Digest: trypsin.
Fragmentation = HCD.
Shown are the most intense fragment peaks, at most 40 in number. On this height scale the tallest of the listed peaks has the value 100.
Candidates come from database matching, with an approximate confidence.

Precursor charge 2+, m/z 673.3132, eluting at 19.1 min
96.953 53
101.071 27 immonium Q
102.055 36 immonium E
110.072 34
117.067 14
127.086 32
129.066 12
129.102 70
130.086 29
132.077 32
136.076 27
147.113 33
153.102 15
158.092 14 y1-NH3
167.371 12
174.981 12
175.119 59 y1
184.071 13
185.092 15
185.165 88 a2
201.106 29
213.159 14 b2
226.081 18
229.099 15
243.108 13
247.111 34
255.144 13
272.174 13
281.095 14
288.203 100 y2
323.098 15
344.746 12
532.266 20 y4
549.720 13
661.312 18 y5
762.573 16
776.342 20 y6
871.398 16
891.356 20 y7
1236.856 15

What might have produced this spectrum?
LVNQDDEEDLR
Probability: 99%
Could also be: none in contention

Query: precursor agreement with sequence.
theoretical_mz=673.3151; error=-2.9 ppm.